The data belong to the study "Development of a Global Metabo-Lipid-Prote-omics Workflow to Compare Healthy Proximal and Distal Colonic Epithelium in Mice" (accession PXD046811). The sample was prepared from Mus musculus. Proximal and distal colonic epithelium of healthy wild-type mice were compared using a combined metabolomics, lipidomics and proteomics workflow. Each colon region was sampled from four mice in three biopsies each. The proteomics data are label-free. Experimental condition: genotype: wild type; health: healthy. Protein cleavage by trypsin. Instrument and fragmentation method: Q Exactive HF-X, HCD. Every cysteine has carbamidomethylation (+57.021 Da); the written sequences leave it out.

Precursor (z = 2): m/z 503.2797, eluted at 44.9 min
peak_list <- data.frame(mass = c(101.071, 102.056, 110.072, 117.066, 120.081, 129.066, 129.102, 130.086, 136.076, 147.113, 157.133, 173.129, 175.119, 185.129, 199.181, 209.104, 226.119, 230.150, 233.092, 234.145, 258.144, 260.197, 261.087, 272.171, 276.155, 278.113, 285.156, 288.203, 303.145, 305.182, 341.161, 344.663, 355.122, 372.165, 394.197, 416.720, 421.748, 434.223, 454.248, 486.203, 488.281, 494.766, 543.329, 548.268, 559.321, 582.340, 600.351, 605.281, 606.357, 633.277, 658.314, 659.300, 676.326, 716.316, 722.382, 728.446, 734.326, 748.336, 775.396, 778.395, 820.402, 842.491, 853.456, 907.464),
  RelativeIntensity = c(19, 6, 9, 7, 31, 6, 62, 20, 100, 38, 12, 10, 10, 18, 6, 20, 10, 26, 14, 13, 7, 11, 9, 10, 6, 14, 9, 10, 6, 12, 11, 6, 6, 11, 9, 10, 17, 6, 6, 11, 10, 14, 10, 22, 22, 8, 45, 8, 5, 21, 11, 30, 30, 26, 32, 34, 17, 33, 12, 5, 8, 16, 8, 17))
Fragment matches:
| m/z | ion |
|---|---|
| 129.102 | y1-H2O+ |
| 130.086 | y1-NH3+ |
| 136.076 | Imm-Y |
| 147.113 | y1+ |
| 260.197 | y2+ |
| 261.087 | b2-NH3+ |
| 272.171 | y4++ |
| 278.113 | b2+ |
| 341.161 | int GPW |
| 421.748 | y7++ |
| 454.248 | int GPWL |
| 494.766 | precursor-NH3++ |
| 543.329 | y4+ |
| 600.351 | y5+ |
| 728.446 | y6+ |
| 842.491 | y7+ |
Interpretation: YNKGPWLK - firm, 99%
Calculated mass: 1004.5444 Da | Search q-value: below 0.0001 | Protein match: NADH dehydrogenase [ubiquinone] 1 alpha subcomplex subunit 10, mitochondrial (Ndufa10, Q99LC3) | Protein positions: 278-285 | Observed mass: 1004.545 Da | Residues whose order the peaks leave open: P5-W6
Likely interfering peptide: AHYGGFTVQNEASK (3+), giving b2+ 209.104, y2+ 234.145, y3+ 305.182, b3+ 372.165, y4+ 434.223, y5+ 548.268, b6+ 633.277, y6+ 676.326, b7+ 734.326, y7+ 775.396